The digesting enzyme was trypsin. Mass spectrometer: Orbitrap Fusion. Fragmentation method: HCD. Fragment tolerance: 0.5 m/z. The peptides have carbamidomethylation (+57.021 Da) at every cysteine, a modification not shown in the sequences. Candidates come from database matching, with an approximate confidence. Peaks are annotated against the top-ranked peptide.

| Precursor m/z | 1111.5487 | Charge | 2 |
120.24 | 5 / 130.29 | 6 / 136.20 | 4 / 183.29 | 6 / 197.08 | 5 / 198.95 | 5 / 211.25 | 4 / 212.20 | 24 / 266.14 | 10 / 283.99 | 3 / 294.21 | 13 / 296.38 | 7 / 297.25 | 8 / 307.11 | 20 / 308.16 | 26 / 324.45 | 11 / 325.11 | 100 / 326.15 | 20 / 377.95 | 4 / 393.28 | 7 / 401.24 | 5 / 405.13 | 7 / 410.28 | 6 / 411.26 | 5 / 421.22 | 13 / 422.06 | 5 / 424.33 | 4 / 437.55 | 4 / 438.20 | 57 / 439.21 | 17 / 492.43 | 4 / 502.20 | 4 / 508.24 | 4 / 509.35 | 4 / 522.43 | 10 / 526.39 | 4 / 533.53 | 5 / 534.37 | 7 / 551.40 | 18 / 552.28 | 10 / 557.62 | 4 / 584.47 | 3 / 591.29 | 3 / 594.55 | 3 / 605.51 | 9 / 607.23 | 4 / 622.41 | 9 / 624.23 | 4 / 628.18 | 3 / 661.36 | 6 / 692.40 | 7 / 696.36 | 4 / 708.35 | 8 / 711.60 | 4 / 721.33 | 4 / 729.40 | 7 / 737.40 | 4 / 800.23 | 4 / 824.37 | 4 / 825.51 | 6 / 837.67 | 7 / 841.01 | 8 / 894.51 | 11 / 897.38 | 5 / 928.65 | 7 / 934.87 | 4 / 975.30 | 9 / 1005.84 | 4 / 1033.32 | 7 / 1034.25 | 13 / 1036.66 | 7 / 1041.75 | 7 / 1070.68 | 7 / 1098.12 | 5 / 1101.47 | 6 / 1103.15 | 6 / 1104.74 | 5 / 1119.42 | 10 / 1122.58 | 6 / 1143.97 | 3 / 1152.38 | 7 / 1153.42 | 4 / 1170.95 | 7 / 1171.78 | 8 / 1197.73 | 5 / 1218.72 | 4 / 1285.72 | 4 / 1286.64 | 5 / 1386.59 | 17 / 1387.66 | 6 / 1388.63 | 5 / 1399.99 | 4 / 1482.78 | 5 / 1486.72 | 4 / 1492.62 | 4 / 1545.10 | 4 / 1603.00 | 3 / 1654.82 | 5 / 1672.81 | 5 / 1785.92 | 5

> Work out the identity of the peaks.
  294.21 y2 +FK
  522.43 y4 +VE
  708.35 y6 +DA
  894.51 y8 +AD
  1285.72 y11 +DEF
  1386.59 y12 +T
  212.20 b2 +NP
  325.11 b3 +L
  438.20 b4 +I
  551.40 b5 +I
  622.41 b6 +A
  737.40 b7 +D
  1654.82 y15-NH3
  307.11 b3-H2O
  308.16 b3-NH3
  421.22 b4-NH3
  534.37 b5-NH3
  605.51 b6-NH3
  297.25 a3
  410.28 a4
  594.55 a6
  1486.72 a14
  1672.81 a16
  120.24 F immonium
  422.06 b4-NH3+i
  439.21 b4+i
  1387.66 y12+i

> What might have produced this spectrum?
NPLIIADVTDEFADDAVEFK (prob. 99%)

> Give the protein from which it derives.
Aspartate--tRNA(Asp/Asn) ligase (aspS, B7KN33), residues 295 to 314.

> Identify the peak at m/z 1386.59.
mz=1386.59; ion=y12; description=the last 12 residues (TDEFADDAVEFK), charge 1+